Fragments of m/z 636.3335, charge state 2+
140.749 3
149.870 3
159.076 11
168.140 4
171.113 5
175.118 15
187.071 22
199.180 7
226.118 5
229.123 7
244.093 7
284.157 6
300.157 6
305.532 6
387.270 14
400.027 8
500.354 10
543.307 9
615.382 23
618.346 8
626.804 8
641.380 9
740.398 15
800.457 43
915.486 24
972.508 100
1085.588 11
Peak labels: {"y1": 175.118, "y3": 387.270, "y4": 500.354, "y5": 615.382, "y7": 800.457, "y8": 915.486, "y9": 972.508, "y10": 1085.588, "b2": 187.071, "b3": 300.157, "a2": 159.076, "int(IG)": 171.113, "int(QD)": 244.093}
Peptide call: GEIGDGQDILVR (prob. 99%)
Formula: C53H90N16O20
Precursor error: +0.6 ppm
Bond coverage: 8 of 11
Measured neutral mass: 1270.652 Da
Residues whose order the peaks leave open: G1-E2, G6-Q7, L10-V11

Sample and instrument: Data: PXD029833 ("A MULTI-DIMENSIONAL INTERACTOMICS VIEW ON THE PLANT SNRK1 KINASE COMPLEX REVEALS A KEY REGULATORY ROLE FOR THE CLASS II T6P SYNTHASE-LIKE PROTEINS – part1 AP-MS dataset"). Organism of origin: Arabidopsis thaliana. Protein cleavage by trypsin.